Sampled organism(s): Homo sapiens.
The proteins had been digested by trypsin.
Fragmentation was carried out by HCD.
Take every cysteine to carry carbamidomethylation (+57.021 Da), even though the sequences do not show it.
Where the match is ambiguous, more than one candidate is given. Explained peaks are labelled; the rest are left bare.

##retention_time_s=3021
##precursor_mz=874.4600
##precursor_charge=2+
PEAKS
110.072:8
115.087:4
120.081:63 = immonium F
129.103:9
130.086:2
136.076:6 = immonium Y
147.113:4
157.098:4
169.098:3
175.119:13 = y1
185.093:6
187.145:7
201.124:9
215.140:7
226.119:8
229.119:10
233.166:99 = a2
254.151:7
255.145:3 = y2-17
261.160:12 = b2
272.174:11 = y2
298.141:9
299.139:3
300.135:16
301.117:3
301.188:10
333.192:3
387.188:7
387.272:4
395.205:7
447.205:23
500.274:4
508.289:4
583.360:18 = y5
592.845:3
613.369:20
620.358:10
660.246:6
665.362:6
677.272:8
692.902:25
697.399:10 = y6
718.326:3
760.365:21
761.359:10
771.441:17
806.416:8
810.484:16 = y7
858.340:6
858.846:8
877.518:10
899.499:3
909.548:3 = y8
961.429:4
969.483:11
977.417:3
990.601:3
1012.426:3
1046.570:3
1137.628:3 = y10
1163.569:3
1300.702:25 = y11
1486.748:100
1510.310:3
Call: FIWYNNVINPTLPR via the M+1 peak - 85%; alternatively other - 15%
Molecular formula: C84H123N21O20
Share of listed intensity explained: 37%
Cleavages seen: 9 of 13
Observed mass: 1746.905 Da (M+1 peak)
Order not fixed by the main ion series: F1-I2, P10-L12